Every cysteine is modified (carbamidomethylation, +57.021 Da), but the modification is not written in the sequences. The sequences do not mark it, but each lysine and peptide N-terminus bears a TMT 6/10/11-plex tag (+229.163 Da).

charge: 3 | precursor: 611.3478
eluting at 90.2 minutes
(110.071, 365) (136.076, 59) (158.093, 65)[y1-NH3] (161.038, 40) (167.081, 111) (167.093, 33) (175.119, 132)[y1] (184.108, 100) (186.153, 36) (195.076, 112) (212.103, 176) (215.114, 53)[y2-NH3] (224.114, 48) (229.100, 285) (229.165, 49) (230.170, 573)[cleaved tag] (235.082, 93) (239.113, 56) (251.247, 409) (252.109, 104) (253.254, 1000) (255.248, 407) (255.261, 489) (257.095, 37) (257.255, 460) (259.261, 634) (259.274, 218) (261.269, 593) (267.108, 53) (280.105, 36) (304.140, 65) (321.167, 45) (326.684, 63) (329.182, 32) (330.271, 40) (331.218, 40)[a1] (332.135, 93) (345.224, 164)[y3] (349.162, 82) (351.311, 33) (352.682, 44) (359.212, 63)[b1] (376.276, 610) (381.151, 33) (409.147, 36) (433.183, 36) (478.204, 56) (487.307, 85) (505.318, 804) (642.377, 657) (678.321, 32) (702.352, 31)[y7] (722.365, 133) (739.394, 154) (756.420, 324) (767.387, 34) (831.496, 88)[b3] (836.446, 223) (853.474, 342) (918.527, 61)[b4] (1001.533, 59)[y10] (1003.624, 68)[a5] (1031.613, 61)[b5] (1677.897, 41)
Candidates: {"EKDSLVNAGDLGR": "90%"}
Modifications: only the fixed ones; Elemental formula: C72[13C]8H136N20[15N]2O26; Precursor error: +0.6 ppm; Explained intensity: 13%; Cleavages seen: 7 of 12; Measured neutral mass: 1831.022 Da; Order not shown by the fragments: K2-D3, N7-D10, L11-G12

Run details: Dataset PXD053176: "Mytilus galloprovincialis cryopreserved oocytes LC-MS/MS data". Organism(s): Mytilus galloprovincialis. The sample: material: oocytes; multiplexed conditions: seawater control, DMSO 1.5 M, ethylene glycol 1.5 M, each cryoprotectant with flash freezing or monitored slow freezing; fraction: 3. Protein digestion was performed with trypsin. Instrument = LTQ Orbitrap Elite.